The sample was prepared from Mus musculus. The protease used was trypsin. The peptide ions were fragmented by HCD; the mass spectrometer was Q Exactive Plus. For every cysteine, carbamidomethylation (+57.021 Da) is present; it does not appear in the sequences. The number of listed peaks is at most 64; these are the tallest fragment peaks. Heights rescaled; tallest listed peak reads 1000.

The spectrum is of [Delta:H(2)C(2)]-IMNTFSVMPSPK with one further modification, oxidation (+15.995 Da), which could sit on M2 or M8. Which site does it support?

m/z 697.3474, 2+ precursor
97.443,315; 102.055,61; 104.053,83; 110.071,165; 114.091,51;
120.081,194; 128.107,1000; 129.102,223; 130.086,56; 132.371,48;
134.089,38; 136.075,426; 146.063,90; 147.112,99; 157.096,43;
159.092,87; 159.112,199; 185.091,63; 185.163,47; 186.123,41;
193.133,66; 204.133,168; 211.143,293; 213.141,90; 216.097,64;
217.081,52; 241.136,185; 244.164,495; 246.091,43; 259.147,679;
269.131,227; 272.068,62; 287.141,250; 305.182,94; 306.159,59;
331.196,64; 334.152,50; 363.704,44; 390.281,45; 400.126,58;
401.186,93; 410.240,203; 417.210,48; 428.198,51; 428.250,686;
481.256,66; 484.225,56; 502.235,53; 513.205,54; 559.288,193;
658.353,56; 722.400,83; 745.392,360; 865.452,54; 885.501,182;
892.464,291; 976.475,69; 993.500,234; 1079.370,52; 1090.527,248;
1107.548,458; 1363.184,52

For y7 at 745.392, y8 at 892.464 and y10 at 1107.548, M2 gives a match and placement on M8 gives none. The site is M2, and the peptide is written [Delta:H(2)C(2)]-IM[Oxidation]NTFSVMPSPK.

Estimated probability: 85%
Peak identities: {"104.053": "Imm-M", "120.081": "Imm-F", "129.102": "y1-18", "130.086": "y1-17", "147.112": "y1", "157.096": "int(PS-28)", "185.091": "int(PS)", "216.097": "int(NT)", "244.164": "y2", "259.147": "a2", "269.131": "b2-18", "287.141": "b2", "331.196": "y3", "401.186": "b3", "410.240": "y4-18", "428.250": "y4", "484.225": "b4-18", "502.235": "b4", "559.288": "y5", "658.353": "y6", "745.392": "y7", "892.464": "y8", "976.475": "y9-17", "993.500": "y9", "1090.527": "y10-17", "1107.548": "y10"}